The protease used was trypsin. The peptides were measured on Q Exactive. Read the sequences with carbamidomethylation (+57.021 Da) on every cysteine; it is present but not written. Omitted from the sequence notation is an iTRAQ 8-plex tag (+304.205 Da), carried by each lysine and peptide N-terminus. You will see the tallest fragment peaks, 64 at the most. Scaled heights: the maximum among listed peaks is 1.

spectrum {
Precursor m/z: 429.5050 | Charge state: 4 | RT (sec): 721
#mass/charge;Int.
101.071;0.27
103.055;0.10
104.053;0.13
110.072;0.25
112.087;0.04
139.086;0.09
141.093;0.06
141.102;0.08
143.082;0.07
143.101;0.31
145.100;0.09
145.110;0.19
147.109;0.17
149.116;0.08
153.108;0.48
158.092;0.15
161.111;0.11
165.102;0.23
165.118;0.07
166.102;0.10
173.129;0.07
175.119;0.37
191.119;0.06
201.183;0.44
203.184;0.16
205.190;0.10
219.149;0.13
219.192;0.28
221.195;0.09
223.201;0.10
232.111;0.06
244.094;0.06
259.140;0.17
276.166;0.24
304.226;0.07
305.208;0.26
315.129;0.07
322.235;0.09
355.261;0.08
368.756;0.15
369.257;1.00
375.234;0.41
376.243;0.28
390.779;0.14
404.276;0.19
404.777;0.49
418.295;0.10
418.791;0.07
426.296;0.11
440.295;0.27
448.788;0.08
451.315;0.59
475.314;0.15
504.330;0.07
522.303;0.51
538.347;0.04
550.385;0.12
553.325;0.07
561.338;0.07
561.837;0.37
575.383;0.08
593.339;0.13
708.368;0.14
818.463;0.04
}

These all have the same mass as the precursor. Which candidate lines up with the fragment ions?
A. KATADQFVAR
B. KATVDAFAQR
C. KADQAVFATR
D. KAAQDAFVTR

Option D: KAAQDAFVTR.

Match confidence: near certain
Fragment annotation: 101.07 (imm(Q)), 112.09 (imm(R-NH3)), 158.09 (y1-NH3), 175.12 (y1), 259.14 (y2-NH3), 276.17 (y2), 315.13 (internal AQD), 369.26 (b1 2+), 375.23 (y3), 404.78 (b2 2+), 440.30 (b3 2+), 504.33 (b4 2+), 522.30 (y4), 553.33 (b5-NH3 2+), 561.84 (b5 2+), 593.34 (y5), 708.37 (y6)